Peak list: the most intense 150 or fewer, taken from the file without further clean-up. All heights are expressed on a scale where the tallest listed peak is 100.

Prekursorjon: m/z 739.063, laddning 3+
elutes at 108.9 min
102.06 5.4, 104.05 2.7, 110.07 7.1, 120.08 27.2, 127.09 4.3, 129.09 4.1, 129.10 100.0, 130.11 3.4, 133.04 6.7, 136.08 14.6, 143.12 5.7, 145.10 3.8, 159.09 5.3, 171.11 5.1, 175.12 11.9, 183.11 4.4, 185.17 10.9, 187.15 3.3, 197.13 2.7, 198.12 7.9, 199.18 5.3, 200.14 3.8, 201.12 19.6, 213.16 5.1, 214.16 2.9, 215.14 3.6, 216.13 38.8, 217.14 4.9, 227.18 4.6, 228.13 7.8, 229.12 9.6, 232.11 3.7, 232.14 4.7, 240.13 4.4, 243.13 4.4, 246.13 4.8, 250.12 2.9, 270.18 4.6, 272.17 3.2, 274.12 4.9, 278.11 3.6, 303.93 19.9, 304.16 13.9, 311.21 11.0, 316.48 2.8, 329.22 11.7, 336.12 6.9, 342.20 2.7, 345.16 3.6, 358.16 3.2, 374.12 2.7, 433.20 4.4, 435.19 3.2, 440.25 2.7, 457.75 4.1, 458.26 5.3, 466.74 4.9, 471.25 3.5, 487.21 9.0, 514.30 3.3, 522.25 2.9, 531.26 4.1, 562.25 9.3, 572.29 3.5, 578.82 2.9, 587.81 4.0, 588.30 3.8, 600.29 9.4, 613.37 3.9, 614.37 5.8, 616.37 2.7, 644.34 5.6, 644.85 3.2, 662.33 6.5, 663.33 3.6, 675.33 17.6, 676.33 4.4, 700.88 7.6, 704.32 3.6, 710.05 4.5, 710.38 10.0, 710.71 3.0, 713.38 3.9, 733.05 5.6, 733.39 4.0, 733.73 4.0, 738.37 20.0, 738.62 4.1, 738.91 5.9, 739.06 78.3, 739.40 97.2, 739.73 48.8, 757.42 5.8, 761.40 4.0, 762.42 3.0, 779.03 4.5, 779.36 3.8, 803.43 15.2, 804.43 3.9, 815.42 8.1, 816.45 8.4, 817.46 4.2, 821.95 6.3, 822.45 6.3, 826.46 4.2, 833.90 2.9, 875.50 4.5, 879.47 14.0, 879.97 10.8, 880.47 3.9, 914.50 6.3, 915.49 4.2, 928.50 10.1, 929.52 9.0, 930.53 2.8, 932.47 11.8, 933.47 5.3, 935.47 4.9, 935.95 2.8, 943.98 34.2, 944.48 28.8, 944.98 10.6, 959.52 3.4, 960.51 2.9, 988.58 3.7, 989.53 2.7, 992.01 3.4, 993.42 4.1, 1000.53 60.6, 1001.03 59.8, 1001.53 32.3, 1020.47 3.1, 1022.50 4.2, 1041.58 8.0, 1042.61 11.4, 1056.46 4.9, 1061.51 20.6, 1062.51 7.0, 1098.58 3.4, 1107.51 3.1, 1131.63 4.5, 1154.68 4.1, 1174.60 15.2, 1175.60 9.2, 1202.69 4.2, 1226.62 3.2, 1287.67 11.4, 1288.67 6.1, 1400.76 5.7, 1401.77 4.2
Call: SKLEDEILLLEEKLEEER
Match confidence: near certain, 99%
PTMs: none
Chemical formula: C96H163N23O36
Calculated monoisotopic mass: 2214.1631 Da
Backbone bonds with an ion: 17 of 17
Protein: Melanoma inhibitory activity protein 2 (Mia2, Q91ZV0)
Residues: 736-753
Neutral mass: 2214.167 Da
Order not fixed by the main ion series: none
Identified fragments:
102.06	imm E
175.12	y1
198.12	b2-H2O
199.18	internal-IL-CO
215.14	internal-LE-CO
216.13	b2
217.14	b2 isotope
227.18	internal-IL
243.13	internal-LE
304.16	y2
311.21	b3-H2O
329.22	b3
358.16	internal-LED
374.12	internal-EDE
433.20	y3
440.25	b4-H2O
458.26	b4
466.74	y7 2+
471.25	internal-DEIL
487.21	internal-LEDE
522.25	y8-H2O 2+
531.26	y8 2+
562.25	y4
587.81	y9 2+
644.34	y10 2+
644.85	y10 2+ isotope
675.33	y5
676.33	y5 isotope
700.88	y11 2+
710.05	y17 3+
710.38	y17 3+ isotope
710.71	y17 3+ 2nd isotope
733.05	precursor-H2O 3+
733.39	precursor-H2O 3+ isotope
739.06	precursor 3+
739.40	precursor 3+ isotope
739.73	precursor 3+ 2nd isotope
757.42	y12 2+
762.42	b13-NH3 2+
803.43	y6
804.43	y6 isotope
815.42	b7
821.95	y13 2+
822.45	y13 2+ isotope
879.47	y14 2+
879.97	y14 2+ isotope
880.47	y14 2+ 2nd isotope
928.50	b8
932.47	y7
933.47	y7 isotope
935.47	y15-NH3 2+
943.98	y15 2+
944.48	y15 2+ isotope
944.98	y15 2+ 2nd isotope
992.01	y16-NH3 2+
1000.53	y16 2+
1001.03	y16 2+ isotope
1001.53	y16 2+ 2nd isotope
1041.58	b9
1061.51	y8
1062.51	y8 isotope
1154.68	b10
1174.60	y9
1175.60	y9 isotope
1287.67	y10
1288.67	y10 isotope
1400.76	y11
1401.77	y11 isotope

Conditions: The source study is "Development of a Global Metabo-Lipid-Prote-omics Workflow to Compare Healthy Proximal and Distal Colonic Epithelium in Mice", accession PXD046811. This sample is of Mus musculus origin. Sample conditions: genotype: wild type; health: healthy. The peptides come from proteins digested with trypsin. MS/MS on Q Exactive HF-X, fragmentation by HCD.